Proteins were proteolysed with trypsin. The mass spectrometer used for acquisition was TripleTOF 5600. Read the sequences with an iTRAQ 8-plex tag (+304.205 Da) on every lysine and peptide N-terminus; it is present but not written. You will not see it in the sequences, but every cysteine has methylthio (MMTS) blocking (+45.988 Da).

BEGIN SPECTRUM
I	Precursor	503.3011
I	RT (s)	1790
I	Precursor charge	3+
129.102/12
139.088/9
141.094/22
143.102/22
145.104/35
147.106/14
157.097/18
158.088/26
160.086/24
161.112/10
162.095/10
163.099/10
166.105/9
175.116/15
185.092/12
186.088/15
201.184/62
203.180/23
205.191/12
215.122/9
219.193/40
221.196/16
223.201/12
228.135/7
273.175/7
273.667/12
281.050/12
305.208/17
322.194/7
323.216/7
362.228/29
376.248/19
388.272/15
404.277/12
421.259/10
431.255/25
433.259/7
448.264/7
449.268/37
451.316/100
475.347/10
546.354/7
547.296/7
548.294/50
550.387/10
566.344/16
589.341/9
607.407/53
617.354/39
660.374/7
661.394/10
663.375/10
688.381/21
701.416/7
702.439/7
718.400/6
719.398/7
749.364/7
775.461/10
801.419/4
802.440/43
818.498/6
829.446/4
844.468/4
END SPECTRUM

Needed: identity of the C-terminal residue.
Lysine (K).

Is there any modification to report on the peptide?
None.

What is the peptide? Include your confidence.
  GSPAANVGVK: fairly high, 90%

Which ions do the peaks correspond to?
362.228 [b1]; 431.255 [b2-H2O]; 449.268 [b2]; 451.316 [y1]; 550.387 [y2]; 607.407 [y3]; 617.354 [b4]; 688.381 [b5]; 802.440 [b6]

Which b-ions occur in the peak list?
b1, b2, b4, b5 and b6.

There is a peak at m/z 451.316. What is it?
At m/z 451.316: y1, corresponding to the last residue (K), charge 1+.

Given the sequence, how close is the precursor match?
The calculated m/z comes out at 503.3066, for an error of -10.9 ppm.